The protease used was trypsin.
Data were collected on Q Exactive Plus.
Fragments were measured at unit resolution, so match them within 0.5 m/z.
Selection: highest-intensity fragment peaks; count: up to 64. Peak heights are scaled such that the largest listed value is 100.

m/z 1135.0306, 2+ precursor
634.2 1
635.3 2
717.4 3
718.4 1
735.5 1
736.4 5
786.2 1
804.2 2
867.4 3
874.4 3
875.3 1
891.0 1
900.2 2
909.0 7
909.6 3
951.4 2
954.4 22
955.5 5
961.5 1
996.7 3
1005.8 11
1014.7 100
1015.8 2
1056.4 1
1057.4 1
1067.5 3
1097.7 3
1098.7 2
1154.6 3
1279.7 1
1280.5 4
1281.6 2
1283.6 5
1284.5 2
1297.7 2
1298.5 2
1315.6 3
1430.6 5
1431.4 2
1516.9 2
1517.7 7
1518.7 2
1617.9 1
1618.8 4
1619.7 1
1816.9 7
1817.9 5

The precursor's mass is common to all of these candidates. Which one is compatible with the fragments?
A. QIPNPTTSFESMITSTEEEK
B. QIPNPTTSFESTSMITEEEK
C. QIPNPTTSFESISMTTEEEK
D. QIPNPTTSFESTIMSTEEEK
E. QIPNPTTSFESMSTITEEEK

Chosen: C (QIPNPTTSFESISMTTEEEK). Number of matched b and y ions: 10 for A, 10 for B, 14 for C, 10 for D and 10 for E.

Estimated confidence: 0.99
Fragment matches: 635.3 is y5 | 736.4 is y6 | 867.4 is y7 | 909.0 is y16++ | 954.4 is y8 | 955.5 is y8 iso1 | 1005.8 is y18-H2O++ | 1014.7 is y18++ | 1067.5 is y9 | 1154.6 is y10 | 1283.6 is y11 | 1284.5 is y11 iso1 | 1297.7 is b12-H2O | 1298.5 is b12-H2O iso1 | 1315.6 is b12 | 1430.6 is y12 | 1431.4 is y12 iso1 | 1517.7 is y13 | 1518.7 is y13 iso1 | 1618.8 is y14 | 1619.7 is y14 iso1 | 1816.9 is y16 | 1817.9 is y16 iso1